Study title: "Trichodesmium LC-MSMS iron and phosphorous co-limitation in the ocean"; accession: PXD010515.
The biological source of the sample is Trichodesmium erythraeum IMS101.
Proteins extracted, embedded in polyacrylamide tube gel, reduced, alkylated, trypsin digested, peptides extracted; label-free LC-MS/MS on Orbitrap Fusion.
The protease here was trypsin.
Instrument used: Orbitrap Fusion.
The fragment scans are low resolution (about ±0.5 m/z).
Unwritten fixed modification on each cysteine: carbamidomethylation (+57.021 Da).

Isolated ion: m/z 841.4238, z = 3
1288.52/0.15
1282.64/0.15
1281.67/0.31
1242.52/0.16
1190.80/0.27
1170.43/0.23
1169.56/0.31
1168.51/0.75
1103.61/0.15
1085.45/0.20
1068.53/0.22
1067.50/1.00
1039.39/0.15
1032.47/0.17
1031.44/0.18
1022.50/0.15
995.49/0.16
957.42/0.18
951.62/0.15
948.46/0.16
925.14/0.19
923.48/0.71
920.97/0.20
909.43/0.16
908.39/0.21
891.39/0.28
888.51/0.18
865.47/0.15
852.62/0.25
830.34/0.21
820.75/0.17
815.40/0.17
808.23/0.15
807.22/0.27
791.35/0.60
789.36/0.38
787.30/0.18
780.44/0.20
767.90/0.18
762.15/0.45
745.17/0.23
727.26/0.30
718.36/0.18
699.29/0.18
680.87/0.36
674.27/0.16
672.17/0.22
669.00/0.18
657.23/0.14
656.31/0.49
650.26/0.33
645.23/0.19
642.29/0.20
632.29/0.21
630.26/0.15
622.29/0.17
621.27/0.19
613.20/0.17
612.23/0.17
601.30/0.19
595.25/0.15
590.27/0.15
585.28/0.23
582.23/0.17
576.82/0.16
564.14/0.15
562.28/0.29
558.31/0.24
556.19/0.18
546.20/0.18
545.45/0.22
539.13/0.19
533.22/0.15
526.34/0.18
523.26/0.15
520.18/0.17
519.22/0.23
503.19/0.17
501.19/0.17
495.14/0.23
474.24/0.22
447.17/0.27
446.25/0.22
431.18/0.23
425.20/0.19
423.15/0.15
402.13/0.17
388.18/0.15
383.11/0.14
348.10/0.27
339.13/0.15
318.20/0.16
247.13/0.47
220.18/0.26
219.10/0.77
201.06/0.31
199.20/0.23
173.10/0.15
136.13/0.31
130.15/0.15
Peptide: FVAEFIGESNFLTGGIIAHQEDK (0.99)
Modifications: none | Elemental formula: C115H172N28O36 | Explained intensity: 28% | Backbone bonds with an ion: 11 of 22 | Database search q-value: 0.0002 | Precursor neutral mass: 2521.250 Da | Order not fixed by the main ion series: F1-V2, F5-I6, G7-E8, S9-F11, G14-I17, Q20-K23
What each peak is:
- y(4), 519.22
- y(5), 656.31
- y(6), 727.26
- y(10), 1067.50
- y(11), 1168.51
- y(11)++, 585.28
- y(12), 1281.67
- y(15)++, 815.40
- y(17)++, 908.39
- b(2), 247.13
- b(3), 318.20
- b(4), 447.17
- b(11)++, 621.27
- y(4)-H2O, 501.19
- a(2), 219.10
- y(5) M+1, 657.23
- y(10) M+1, 1068.53
- y(11) M+1, 1169.56
- y(12) M+1, 1282.64